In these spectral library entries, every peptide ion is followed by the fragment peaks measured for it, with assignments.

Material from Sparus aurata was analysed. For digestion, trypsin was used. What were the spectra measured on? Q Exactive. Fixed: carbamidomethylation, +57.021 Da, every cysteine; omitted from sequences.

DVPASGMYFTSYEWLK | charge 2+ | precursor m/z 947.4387
131.169;11% 136.076;57%(Y immonium) 141.102;96%(internal PA-CO) 143.118;18% 144.408;14% 145.249;11%
147.113;45%(y1) 159.092;61%(W immonium) 160.526;12% 169.097;100%(internal PA) 171.113;15% 183.149;13%
187.108;95%(a2) 212.103;12% 216.098;23%(internal ASG) 216.609;12% 220.153;13% 220.336;11%
220.432;13% 226.120;11% 227.102;13% 227.456;11% 228.136;12% 256.129;71%(internal PAS)
260.198;26%(y2) 283.143;14% 295.141;15% 312.155;25%(b3) 313.149;27%(internal PASG) 363.945;13%
368.193;69% 421.155;15% 442.273;12% 444.191;55%(internal PASGM) 446.276;65%(y3) 509.500;13%
526.740;13% 566.225;18%(internal SYEW) 575.318;44%(y4) 579.262;18% 607.256;29%(internal PASGMY) 615.322;14%
723.380;13% 738.383;28%(y5) 825.413;45%(y6) 831.386;16%(y14-H2O++) 840.391;23%(y14++) 840.894;30%(y14++ M+1)
847.388;13% 917.894;16% 926.463;74%(y7) 974.106;16% 993.502;14% 1073.530;99%(y8)
1198.318;14% 1216.501;22% 1234.502;17% 1236.601;89%(y9) 1238.596;24% 1262.538;16%
1367.634;22%(y10) 1369.638;15% 1424.658;43%(y11) 1511.689;57%(y12) 1582.729;23%(y13) 1583.726;25%(y13 M+1)
1769.116;16%
P(correct): 0.99

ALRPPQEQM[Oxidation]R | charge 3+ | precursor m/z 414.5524
86.097;100%(L/I immonium) 88.040;4% 101.071;8%(Q immonium) 102.056;19%(E immonium) 104.053;28%(M immonium) 110.072;12%
112.087;10%(R-NH3 immonium) 115.087;11% 120.081;17% 129.066;4% 129.102;59% 130.087;21%
136.076;15% 147.113;24% 155.082;14% 157.109;9%(y1-H2O) 157.134;56%(a2) 158.093;6%(y1-NH3)
173.092;4% 173.128;5% 175.119;21%(y1) 183.077;5% 185.129;11%(b2) 187.090;6%
191.118;7% 195.113;4% 197.129;6% 198.058;16% 201.123;3% 205.647;7%
212.139;3% 215.085;4% 215.139;5% 218.150;7% 219.645;4%(b4++) 233.129;4%
253.166;15% 254.161;3% 254.174;7% 258.156;5%(y2-CH4SO) 270.193;9% 272.172;3%
276.685;6% 282.156;4% 289.187;6% 310.176;3% 322.154;4%(y2) 323.219;4%(b3-H2O)
332.229;3% 341.230;22%(b3) 345.225;3% 348.173;3% 358.175;3% 362.173;3%
368.241;6% 369.188;4% 370.688;3% 382.177;8% 386.215;16%(y3-CH4SO) 398.698;5%
408.126;5% 419.214;8% 420.228;5% 438.283;10%(b4) 447.257;3% 450.213;10%(y3)
451.278;7% 479.273;10%(internal RPPQ) 481.324;3% 488.262;4% 488.752;28% 490.220;7%
497.266;58%(y8-CH4SO++) 515.258;30%(y4-CH4SO) 520.258;6%(y8-H2O++) 520.752;10%(y8-NH3++) 529.264;29%(y8++) 531.259;4%
545.294;13% 549.270;10% 552.361;9% 553.807;29%(y9-CH4SO++) 577.294;6%(y9-NH3++) 579.256;16%(y4)
585.806;12%(y9++) 594.292;4% 608.316;4% 609.253;5% 626.290;9% 631.339;3%
632.306;13% 635.398;3%(a6) 643.315;4%(y5-CH4SO) 663.395;6%(b6) 687.379;7% 688.381;9%
690.290;4%(y5-NH3) 696.303;12% 707.314;3%(y5) 837.422;9%(y7-CH4SO)
P(correct): 0.99